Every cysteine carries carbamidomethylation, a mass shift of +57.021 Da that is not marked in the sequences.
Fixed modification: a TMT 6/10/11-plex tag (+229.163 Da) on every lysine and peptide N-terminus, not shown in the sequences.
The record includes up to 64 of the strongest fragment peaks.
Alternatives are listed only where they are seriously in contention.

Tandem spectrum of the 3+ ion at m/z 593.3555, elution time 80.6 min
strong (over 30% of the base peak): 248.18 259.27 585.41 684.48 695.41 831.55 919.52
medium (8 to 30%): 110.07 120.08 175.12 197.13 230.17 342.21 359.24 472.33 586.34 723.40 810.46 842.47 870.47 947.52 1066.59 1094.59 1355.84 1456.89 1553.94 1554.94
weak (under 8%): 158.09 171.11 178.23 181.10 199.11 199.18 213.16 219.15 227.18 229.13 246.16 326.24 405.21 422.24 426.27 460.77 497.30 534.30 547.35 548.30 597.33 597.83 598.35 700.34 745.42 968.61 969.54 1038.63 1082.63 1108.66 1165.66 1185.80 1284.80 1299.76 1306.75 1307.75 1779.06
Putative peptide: Q[-17.0265]LPTASHFVLILAR
Match probability: 0.65
Neutral mass: 1777.045 Da
Ions assigned:
- y6, 684.48
- y5, 585.41
- a7, 919.52
- y7, 831.55
- b7, 947.52
- a8, 1066.59
- y4, 472.33
- y1, 175.12
- immonium F, 120.08
- immonium H, 110.07
- b6, 810.46
- b8, 1094.59
- cleaved tag, 230.17
- y3, 359.24
- y3-NH3, 342.21
- y2-NH3, 229.13
- y12-NH3, 1307.75
- y2, 246.16
- y10-H2O, 1108.66
- y8, 968.61
- b10, 1306.75
- int. VLI, 326.24
- y1-NH3, 158.09
- b9++, 597.33

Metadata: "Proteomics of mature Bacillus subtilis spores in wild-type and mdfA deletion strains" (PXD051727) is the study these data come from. This one is from Bacillus subtilis PY79. Conditions of this sample: strain: PY79; material: mature spores; extract: high pH reversed-phase peptide fraction; fraction: 8. The sample was digested using trypsin. Data were collected on Orbitrap Fusion.